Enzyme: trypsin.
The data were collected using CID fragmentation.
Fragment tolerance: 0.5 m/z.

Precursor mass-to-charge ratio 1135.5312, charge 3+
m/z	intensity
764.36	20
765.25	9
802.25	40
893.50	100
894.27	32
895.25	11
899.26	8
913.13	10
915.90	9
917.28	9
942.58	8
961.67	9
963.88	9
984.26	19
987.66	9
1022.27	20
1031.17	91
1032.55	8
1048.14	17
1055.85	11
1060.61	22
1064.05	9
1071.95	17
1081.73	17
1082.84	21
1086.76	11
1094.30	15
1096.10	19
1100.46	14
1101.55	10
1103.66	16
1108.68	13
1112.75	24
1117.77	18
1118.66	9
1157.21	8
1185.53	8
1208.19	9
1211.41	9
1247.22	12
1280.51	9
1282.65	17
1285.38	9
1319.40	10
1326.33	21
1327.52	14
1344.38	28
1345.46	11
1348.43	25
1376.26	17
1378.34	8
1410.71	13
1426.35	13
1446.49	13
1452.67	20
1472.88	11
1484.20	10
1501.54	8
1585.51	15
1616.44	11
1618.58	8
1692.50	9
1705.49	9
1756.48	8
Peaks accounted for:
764.36: y7+
893.50: y8+ +E
1022.27: y9+ +E
1185.53: y10+ +Y
1348.43: y11+ +Y
1031.17: y19++
1211.41: y23++
1410.71: y28++
984.26: b11+
1344.38: b15+
1585.51: b18+ +PGS
1618.58: y14-NH3+
765.25: y7+ iso1
1345.46: b15+ iso1
Best hit: EAELAAGEAAAGDSTPGSSPSSLYYEEPLGQPPR (strong, 90%)
Modified residues: none
Calculated monoisotopic mass: 3403.5692 Da
Share of listed intensity explained: 36%
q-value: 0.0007
Observed mass: 3403.572 Da
Order taken from the database: E1-A6, G7-A11, G12-T15, P16-S18, S19-L23, P28-R34